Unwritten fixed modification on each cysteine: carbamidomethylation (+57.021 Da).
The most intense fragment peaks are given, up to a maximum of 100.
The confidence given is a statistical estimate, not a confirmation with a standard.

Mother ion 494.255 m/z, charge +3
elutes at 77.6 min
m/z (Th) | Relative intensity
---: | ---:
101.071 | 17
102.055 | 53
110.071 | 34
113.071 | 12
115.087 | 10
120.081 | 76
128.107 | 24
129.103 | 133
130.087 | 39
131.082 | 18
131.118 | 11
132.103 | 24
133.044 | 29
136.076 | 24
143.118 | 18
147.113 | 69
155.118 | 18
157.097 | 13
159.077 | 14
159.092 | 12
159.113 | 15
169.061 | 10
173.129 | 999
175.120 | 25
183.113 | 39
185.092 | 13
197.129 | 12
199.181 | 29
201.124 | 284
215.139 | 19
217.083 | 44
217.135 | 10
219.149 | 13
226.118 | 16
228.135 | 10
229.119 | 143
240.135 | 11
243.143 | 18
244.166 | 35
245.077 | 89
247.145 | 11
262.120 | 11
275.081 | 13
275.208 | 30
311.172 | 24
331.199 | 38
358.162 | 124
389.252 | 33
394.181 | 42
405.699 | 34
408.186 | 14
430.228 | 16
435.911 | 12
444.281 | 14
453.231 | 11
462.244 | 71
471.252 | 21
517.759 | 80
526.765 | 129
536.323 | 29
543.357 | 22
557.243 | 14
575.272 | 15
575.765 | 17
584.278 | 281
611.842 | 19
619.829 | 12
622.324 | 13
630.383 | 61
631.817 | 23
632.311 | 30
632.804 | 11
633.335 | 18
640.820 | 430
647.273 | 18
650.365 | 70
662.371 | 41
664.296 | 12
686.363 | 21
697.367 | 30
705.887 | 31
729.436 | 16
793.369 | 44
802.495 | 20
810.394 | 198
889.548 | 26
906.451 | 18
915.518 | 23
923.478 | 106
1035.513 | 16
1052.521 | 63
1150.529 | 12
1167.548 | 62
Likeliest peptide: SLLDELCNFNKK
Match probability: 99%
Explained intensity: 79%
Bond coverage: 11 of 11
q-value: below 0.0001
Neutral mass: 1479.743 Da
Residues whose order the peaks leave open: none
Matched peaks:
a2 173.129
y10^2+ 640.820
b2 201.124
y9^2+ 584.278
y6 810.394
LD internal 229.119
y1-H2O 129.103
y8^2+ 526.765
LDE internal 358.162
y7 923.478
DE internal 245.077
y8-H2O^2+ 517.759
imm(F) 120.081
y7^2+ 462.244
y5 650.365
y1 147.113
y8 1052.521
y9 1167.548
imm(E) 102.055
y6-NH3 793.369
DE-CO internal 217.083
y1-NH3 130.087
b2-H2O 183.113
y6^2+ 405.699
y3 389.252
y10-NH3^2+ 632.311
y2 275.208
y11^2+ 697.367
y4 536.323
imm(C(cam)) 133.044
y10-H2O^2+ 631.817
y5-NH3 633.335
y7-NH3 906.451
y9-NH3^2+ 575.765
y9-H2O^2+ 575.272
CN internal 275.081
y9-NH3 1150.529
NF internal 262.120

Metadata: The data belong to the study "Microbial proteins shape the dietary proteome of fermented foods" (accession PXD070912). Sample conditions: material: tempeh; extract: SDS lysate, S-Trap tryptic peptides. Digestion enzyme: trypsin. Instrument: Orbitrap Exploris 480, HCD.